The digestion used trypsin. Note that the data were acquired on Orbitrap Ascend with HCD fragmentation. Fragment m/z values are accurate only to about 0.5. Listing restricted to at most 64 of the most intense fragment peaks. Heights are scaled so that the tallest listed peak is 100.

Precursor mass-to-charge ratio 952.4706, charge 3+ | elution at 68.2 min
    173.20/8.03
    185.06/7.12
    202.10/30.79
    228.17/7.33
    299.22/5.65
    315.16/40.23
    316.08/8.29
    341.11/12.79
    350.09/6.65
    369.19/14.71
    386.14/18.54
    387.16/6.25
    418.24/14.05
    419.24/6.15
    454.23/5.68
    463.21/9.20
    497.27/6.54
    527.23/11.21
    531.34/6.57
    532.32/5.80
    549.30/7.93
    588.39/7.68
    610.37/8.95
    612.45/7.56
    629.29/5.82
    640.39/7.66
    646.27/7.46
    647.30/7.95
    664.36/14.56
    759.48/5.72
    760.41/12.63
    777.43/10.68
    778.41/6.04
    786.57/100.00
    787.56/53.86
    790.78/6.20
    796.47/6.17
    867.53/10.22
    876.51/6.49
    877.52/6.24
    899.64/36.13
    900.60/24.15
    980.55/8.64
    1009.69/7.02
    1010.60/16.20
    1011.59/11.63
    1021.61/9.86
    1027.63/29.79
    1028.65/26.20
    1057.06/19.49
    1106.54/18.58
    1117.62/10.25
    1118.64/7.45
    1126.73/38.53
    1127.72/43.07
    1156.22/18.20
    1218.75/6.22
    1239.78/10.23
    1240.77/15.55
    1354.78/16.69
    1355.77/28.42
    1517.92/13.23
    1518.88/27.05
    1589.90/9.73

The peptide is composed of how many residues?
Length: 25 residues.

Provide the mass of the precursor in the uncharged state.
It comes to 2854.390 Da, via (m/z − 1.00728) × 3.

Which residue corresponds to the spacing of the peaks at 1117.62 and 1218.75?
The gap equals 101.13 and corresponds to threonine (T), which has a residue mass of 101.05.

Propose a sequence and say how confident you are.
SINTEVVAC(cam)SVDSQFTHLAWINTPR(+10)
Confidence: very strong, 98%

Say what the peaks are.
y1+	185.06
y4+	497.27
y5+	610.37
y7+	867.53
y8+	980.55
y9+	1117.62
y10+	1218.75
y13++	790.78
y18++	1057.06
y19++	1106.54
y20++	1156.22
b3+	315.16
b10++	531.34
b5-H2O+	527.23
b12-H2O++	629.29
a2+	173.20
y17++ or b19-H2O++	1021.61
y9+ iso1	1118.64

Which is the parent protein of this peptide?
Peroxiredoxin-4 (PRDX4, Q13162), residues 140 to 164.

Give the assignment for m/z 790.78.
m/z 790.78 is y13++: the last 13 residues (SQFTHLAWINTPR), charge 2+.